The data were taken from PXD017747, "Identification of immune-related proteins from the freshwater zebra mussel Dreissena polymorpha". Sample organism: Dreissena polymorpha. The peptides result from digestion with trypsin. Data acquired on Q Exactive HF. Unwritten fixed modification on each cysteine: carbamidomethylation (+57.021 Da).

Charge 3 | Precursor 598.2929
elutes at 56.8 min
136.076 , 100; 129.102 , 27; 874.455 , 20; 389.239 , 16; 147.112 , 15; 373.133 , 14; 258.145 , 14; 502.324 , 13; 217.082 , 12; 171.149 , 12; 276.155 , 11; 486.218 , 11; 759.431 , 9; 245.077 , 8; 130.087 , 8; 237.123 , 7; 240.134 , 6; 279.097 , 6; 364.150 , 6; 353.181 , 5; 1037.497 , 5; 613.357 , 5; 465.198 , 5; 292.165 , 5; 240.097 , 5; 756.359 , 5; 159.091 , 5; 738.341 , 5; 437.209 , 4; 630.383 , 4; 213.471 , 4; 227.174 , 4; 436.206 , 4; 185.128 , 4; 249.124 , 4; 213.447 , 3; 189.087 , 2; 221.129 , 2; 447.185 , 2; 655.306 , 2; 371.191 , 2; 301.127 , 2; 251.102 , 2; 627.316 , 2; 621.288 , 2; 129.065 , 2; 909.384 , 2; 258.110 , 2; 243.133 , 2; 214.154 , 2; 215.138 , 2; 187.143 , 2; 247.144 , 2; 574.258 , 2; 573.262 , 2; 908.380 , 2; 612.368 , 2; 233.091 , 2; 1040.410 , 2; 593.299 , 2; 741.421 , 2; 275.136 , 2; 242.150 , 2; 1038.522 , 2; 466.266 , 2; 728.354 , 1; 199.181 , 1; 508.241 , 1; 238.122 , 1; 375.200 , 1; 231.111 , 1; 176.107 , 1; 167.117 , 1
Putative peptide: YKSEFTYDEQLLEK (prob. 99%)
Calculated mass: 1791.8567 Da | Precursor mass error: +0.1 ppm | Matched intensity: 82% | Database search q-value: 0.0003 | Measured neutral mass: 1791.857 Da | Residues the ladder does not order: Y1-K2, S3-E4
Peak identities: 129.102 -> y1-H2O, 130.087 -> y1-NH3, 136.076 -> immonium Y, 147.112 -> y1, 189.087 -> internal SE-CO, 199.181 -> internal LL-CO, 214.154 -> internal QL-CO, 215.138 -> internal LE-CO, 217.082 -> internal SE, 221.129 -> internal FT-CO, 227.174 -> internal LL, 231.111 -> internal FT-H2O, 240.097 -> internal EQ-H2O, 242.150 -> internal QL, 243.133 -> internal LE, 245.077 -> internal DE, 249.124 -> internal FT, 251.102 -> internal YD-CO, 258.110 -> internal EQ, 258.145 -> y2-H2O, 275.136 -> b2-NH3, 276.155 -> y2, 279.097 -> internal YD, 292.165 -> b2, 353.181 -> internal EQL-H2O, 364.150 -> internal SEF, 371.191 -> internal EQL, 373.133 -> internal DEQ, 389.239 -> y3, 465.198 -> internal SEFT, 486.218 -> internal DEQL, 502.324 -> y4, 508.241 -> b4, 612.368 -> y5-H2O, 613.357 -> y5-NH3, 627.316 -> a5, 630.383 -> y5, 655.306 -> b5, 738.341 -> b6-H2O, 741.421 -> y6-H2O, 756.359 -> b6, 759.431 -> y6, 874.455 -> y7, 1037.497 -> y8